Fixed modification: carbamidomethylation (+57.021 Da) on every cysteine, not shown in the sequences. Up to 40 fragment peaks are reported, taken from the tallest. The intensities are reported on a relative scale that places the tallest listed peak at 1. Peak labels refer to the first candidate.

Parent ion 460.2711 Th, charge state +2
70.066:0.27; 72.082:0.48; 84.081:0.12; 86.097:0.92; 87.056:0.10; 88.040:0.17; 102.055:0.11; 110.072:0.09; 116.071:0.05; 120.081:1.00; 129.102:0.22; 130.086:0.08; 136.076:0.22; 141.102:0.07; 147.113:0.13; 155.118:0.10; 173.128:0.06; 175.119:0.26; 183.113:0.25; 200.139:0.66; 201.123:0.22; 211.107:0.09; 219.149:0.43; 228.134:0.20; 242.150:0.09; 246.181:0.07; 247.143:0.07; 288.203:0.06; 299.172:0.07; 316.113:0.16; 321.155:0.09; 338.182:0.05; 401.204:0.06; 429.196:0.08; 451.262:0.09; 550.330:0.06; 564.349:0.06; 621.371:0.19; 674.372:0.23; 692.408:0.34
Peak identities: 175.119 is y(1)+, 338.182 is y(2)+, 451.262 is y(3)+, 550.330 is y(4)+, 621.371 is y(5)+, 692.408 is y(6)+, 228.134 is b(2)+, 299.172 is b(3)+, 321.155 is y(2)-NH3+, 211.107 is b(2)-NH3+, 564.349 is b(6)-H2O+, 87.056 is a(1)+, 200.139 is a(2)+, 242.150 is internal AAV, 72.082 is immonium V, 86.097 is immonium L/I, 136.076 is immonium Y
Likeliest peptide: NLAAVIYR [99%]
PTMs: none
Theoretical neutral mass: 918.5287 Da
Precursor error: -1.1 ppm
Share of listed intensity explained: 49%
Cleavages seen: 6 of 7
From protein: Protein HHL1, chloroplastic (LOC100306628, C6T081)
Taxon: Glycine max
Order not shown by the fragments: N1-L2

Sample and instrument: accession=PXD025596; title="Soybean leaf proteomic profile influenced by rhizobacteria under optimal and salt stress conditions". The sample is from Glycine max. Leaf protein extracted with a plant total protein kit after methanol/acetone washes, tryptic digestion, shotgun LC-MS/MS on Orbitrap, Mascot search against soybean RefSeq. The sample: material: leaf; setting: growth chamber, vermiculite; time: 28 days after planting. Digestion protease: trypsin. Spectra were acquired on Q Exactive HF.